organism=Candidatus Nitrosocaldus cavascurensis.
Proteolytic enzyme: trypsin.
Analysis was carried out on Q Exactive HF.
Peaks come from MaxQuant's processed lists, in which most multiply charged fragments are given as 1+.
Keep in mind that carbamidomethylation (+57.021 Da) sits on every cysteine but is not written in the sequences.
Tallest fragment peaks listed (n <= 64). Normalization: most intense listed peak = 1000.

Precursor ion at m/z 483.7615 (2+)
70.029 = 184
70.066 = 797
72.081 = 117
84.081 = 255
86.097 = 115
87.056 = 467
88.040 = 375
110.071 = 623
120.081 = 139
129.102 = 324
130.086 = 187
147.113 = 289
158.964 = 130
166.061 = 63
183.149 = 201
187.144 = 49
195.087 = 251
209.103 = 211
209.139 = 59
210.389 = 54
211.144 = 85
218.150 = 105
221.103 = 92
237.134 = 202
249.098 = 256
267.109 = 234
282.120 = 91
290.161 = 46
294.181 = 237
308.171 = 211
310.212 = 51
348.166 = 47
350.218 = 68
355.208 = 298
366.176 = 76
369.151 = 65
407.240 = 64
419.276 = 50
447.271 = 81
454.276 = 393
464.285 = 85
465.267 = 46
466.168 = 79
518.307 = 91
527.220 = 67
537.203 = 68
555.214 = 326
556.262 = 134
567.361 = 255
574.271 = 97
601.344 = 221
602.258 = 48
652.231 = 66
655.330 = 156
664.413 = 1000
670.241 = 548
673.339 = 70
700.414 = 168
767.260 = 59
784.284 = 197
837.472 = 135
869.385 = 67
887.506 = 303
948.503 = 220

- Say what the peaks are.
  147.113 y(1) +K, 294.181 y(2) +F, 464.285 y(4) +AV, 601.344 y(5) +H, 700.414 y(6) +V, 837.472 y(7) +H, 267.109 b(2) +EH, 366.176 b(3) +V, 574.271 b(5) +HA, 673.339 b(6) +V, 129.102 y(1)-H2O, 130.086 y(1)-NH3, 249.098 b(2)-H2O, 348.166 b(3)-H2O, 556.262 b(5)-H2O, 655.330 b(6)-H2O, 308.171 VHA internal, 407.240 VHAV internal, 72.081 V immonium, 84.081 K-NH3 immonium, 110.071 H immonium, 120.081 F immonium

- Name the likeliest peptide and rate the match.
  - EHVHAVFK, firm

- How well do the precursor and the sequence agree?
  Calculated m/z 483.7614 implies an error of +0.2 ppm.